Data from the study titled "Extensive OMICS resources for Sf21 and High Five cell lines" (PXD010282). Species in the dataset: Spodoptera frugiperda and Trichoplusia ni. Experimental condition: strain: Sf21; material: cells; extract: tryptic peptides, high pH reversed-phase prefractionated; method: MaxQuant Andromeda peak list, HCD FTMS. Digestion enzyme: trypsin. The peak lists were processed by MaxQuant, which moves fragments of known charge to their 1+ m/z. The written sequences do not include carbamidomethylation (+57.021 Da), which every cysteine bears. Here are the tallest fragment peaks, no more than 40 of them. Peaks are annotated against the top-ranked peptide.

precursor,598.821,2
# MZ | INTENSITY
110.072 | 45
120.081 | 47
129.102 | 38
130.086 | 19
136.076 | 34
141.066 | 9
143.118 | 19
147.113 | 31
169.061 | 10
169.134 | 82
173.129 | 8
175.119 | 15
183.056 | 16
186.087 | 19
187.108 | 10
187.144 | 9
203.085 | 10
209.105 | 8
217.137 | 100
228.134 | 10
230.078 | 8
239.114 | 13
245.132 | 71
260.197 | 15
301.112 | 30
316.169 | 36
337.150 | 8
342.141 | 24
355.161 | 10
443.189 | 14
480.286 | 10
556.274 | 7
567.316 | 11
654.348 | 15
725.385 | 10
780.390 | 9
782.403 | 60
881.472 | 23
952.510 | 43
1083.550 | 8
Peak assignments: 147.113 = y1; 260.197 = y2; 480.286 = y4; 567.316 = y5; 654.348 = y6; 725.385 = y7; 782.403 = y8; 881.472 = y9; 952.510 = y10; 1083.550 = y11; 245.132 = b2; 316.169 = b3; 129.102 = y1-H2O; 130.086 = y1-NH3; 217.137 = a2; 203.085 = int(MA); 228.134 = int(AVG); 136.076 = Imm-Y
Call: IMAVGASSGYIK 99%
Modified residues: none
Explained intensity: 56%
Backbone bonds with an ion: 10 of 11
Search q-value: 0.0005